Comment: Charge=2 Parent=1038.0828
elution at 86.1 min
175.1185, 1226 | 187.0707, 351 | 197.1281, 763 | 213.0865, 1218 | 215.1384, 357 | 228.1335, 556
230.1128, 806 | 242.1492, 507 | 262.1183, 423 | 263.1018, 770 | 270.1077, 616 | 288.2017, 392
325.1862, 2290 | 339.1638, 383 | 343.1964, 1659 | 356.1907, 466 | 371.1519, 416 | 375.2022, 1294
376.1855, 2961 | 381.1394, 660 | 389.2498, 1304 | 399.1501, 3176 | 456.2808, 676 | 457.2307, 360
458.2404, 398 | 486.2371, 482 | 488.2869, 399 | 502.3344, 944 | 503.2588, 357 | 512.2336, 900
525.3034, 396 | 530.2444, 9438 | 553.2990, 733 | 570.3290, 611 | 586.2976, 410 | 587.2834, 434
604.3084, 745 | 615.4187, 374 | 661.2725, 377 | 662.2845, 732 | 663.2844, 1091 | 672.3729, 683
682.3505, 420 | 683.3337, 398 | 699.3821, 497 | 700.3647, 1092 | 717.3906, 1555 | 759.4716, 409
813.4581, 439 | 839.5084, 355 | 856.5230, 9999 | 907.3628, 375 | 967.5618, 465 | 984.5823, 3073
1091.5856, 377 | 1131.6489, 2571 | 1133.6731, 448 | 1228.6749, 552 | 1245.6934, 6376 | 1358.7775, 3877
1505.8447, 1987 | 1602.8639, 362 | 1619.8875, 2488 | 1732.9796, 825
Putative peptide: ITQLNFINFQPGSIITIR (confidence 99%)
Molecular formula: C96H155N25O26; Calculated monoisotopic mass: 2074.1575 Da; Precursor mass error: -3.1 ppm; Backbone bonds with an ion: 15 of 17; Precursor neutral mass: 2074.151 Da
Matched peaks:
175.1185, 1226 y1+ | 187.0707, 351 n/a | 197.1281, 763 b2-H2O+ | 213.0865, 1218 n/a | 215.1384, 357 b2+ | 228.1335, 556 internal LN
230.1128, 806 internal TQ | 242.1492, 507 internal QL | 262.1183, 423 internal NF | 263.1018, 770 n/a | 270.1077, 616 n/a | 288.2017, 392 y2+
325.1862, 2290 b3-H2O+ | 339.1638, 383 n/a | 343.1964, 1659 b3+ | 356.1907, 466 internal QLN | 371.1519, 416 n/a | 375.2022, 1294 internal LNF
376.1855, 2961 n/a | 381.1394, 660 n/a | 389.2498, 1304 y3+ | 399.1501, 3176 n/a | 456.2808, 676 b4+ | 457.2307, 360 n/a
458.2404, 398 n/a | 486.2371, 482 n/a | 488.2869, 399 internal LNFI | 502.3344, 944 y4+ | 503.2588, 357 internal QLNF | 512.2336, 900 n/a
525.3034, 396 n/a | 530.2444, 9438 n/a | 553.2990, 733 b5-NH3+ | 570.3290, 611 b5+ | 586.2976, 410 n/a | 587.2834, 434 n/a
604.3084, 745 n/a | 615.4187, 374 y5+ | 661.2725, 377 n/a | 662.2845, 732 n/a | 663.2844, 1091 n/a | 672.3729, 683 n/a
682.3505, 420 n/a | 683.3337, 398 n/a | 699.3821, 497 b6-H2O+ | 700.3647, 1092 b6-NH3+ | 717.3906, 1555 b6+ | 759.4716, 409 y7+
813.4581, 439 n/a | 839.5084, 355 n/a | 856.5230, 9999 y8+ | 907.3628, 375 n/a | 967.5618, 465 y9-NH3+ | 984.5823, 3073 y9+
1091.5856, 377 b9+ | 1131.6489, 2571 y10+ | 1133.6731, 448 n/a | 1228.6749, 552 y11-NH3+ | 1245.6934, 6376 y11+ | 1358.7775, 3877 y12+
1505.8447, 1987 y13+ | 1602.8639, 362 y14-NH3+ | 1619.8875, 2488 y14+ | 1732.9796, 825 y15+

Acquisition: Species: Nasonia vitripennis. Proteins were digested with trypsin. The peptides were measured on Q Exactive HF.